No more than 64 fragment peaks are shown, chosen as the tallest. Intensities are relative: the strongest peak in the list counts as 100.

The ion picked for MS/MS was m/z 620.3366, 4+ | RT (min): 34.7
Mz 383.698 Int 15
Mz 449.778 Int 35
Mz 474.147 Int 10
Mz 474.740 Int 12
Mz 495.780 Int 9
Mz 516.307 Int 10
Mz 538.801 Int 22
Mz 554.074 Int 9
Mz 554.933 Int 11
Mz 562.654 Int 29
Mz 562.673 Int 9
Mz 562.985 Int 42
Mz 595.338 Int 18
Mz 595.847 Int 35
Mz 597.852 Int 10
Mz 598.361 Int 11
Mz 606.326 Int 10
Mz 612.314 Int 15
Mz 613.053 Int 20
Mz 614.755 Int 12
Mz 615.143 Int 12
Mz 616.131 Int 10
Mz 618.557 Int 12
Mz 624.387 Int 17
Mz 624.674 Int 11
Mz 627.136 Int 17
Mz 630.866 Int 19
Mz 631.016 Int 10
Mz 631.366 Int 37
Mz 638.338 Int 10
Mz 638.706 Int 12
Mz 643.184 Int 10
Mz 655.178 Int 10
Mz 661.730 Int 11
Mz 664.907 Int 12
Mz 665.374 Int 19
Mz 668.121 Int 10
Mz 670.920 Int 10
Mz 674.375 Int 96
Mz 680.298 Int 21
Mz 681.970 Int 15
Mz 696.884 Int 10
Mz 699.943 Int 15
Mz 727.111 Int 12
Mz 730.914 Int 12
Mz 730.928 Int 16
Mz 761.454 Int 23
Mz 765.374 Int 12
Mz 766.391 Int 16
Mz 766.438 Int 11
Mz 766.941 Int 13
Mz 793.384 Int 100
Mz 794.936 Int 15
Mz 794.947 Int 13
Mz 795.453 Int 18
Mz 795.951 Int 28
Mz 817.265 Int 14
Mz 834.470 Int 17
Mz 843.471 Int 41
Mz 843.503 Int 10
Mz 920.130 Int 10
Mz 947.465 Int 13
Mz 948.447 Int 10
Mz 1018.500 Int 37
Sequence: AAGHLDDLPGALSALSDLHAHKLR, probable, 90%
Elemental formula: C108H176N34O33
Theoretical neutral mass: 2477.3139 Da
Matched intensity: 51%
Backbone bonds with an ion: 11 of 23
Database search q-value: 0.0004
Precursor neutral mass: 2477.317 Da
Residues whose order the peaks leave open: A1-D7, S16-L18, A20-R24
Fragment assignments:
Mz 383.698 Int 15 (?)
Mz 449.778 Int 35 (?)
Mz 474.147 Int 10 (?)
Mz 474.740 Int 12 (?)
Mz 495.780 Int 9 (?)
Mz 516.307 Int 10 (?)
Mz 538.801 Int 22 (y9++)
Mz 554.074 Int 9 (?)
Mz 554.933 Int 11 (?)
Mz 562.654 Int 29 (y16+++)
Mz 562.673 Int 9 (?)
Mz 562.985 Int 42 (y16+++ isotope)
Mz 595.338 Int 18 (y10++)
Mz 595.847 Int 35 (?)
Mz 597.852 Int 10 (?)
Mz 598.361 Int 11 (?)
Mz 606.326 Int 10 (?)
Mz 612.314 Int 15 (?)
Mz 613.053 Int 20 (?)
Mz 614.755 Int 12 (?)
Mz 615.143 Int 12 (?)
Mz 616.131 Int 10 (?)
Mz 618.557 Int 12 (?)
Mz 624.387 Int 17 (y5+)
Mz 624.674 Int 11 (?)
Mz 627.136 Int 17 (?)
Mz 630.866 Int 19 (y11++)
Mz 631.016 Int 10 (?)
Mz 631.366 Int 37 (?)
Mz 638.338 Int 10 (?)
Mz 638.706 Int 12 (?)
Mz 643.184 Int 10 (?)
Mz 655.178 Int 10 (?)
Mz 661.730 Int 11 (?)
Mz 664.907 Int 12 (?)
Mz 665.374 Int 19 (y12-H2O++)
Mz 668.121 Int 10 (?)
Mz 670.920 Int 10 (?)
Mz 674.375 Int 96 (y12++)
Mz 680.298 Int 21 (b7+)
Mz 681.970 Int 15 (?)
Mz 696.884 Int 10 (?)
Mz 699.943 Int 15 (?)
Mz 727.111 Int 12 (?)
Mz 730.914 Int 12 (y13++)
Mz 730.928 Int 16 (?)
Mz 761.454 Int 23 (y6+)
Mz 765.374 Int 12 (?)
Mz 766.391 Int 16 (?)
Mz 766.438 Int 11 (y14++)
Mz 766.941 Int 13 (y14++ isotope)
Mz 793.384 Int 100 (b8+)
Mz 794.936 Int 15 (?)
Mz 794.947 Int 13 (y15++)
Mz 795.453 Int 18 (y15++ isotope)
Mz 795.951 Int 28 (y15++ 2nd isotope)
Mz 817.265 Int 14 (?)
Mz 834.470 Int 17 (y16-H2O++)
Mz 843.471 Int 41 (y16++)
Mz 843.503 Int 10 (?)
Mz 920.130 Int 10 (?)
Mz 947.465 Int 13 (b10+)
Mz 948.447 Int 10 (?)
Mz 1018.500 Int 37 (b11+)

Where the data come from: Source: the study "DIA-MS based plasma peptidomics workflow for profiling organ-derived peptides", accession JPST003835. The specimen is from Mus musculus. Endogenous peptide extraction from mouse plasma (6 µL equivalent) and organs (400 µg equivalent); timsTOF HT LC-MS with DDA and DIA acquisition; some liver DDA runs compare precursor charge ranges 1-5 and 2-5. Experimental condition: material: liver; extract: endogenous peptide extract. Data were acquired on peptides that had not been treated with a protease. Instrument: timsTOF HT.